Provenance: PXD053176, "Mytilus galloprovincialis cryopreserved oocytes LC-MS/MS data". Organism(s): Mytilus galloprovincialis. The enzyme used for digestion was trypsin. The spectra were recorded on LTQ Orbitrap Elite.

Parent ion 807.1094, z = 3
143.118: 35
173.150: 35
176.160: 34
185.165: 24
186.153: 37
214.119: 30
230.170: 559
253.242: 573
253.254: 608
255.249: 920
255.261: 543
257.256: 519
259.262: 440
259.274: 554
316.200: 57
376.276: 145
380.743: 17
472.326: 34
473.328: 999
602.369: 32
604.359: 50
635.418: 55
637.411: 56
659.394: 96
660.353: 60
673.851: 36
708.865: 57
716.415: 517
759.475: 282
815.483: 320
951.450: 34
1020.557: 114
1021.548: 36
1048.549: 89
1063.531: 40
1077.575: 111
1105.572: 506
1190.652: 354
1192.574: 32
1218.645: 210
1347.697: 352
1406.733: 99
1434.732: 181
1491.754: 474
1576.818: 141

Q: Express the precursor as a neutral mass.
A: 2418.306 Da, which is the difference m/z − 1.00728 multiplied by 3.

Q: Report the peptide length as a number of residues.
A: The peptide is 17 residues long.

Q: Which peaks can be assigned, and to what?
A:
376.276,y1
473.328,y2
602.369,y3
659.394,y4
716.415,y5
815.483,y6
759.475,b3
1048.549,b5
1105.572,b6
1347.697,b8
1434.732,b9
1491.754,b10
708.865,b9-H2O^2
1020.557,a5
1077.575,a6
1406.733,a9
214.119,int(VGG)
230.170,cleaved tag

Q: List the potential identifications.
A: [TMT6plex]-GK[TMT6plex]DEC[Carbamidomethyl]GIESGIVGGEPK[TMT6plex] (prob. 0.99)

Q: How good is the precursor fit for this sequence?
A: The m/z should be 807.1084 in theory, so the error is +1.3 ppm.

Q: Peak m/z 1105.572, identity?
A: The ion b6 accounts for m/z 1105.572: the first 6 residues (GKDECG), charge 1+.

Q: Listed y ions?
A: y1, y2, y3, y4, y5 and y6.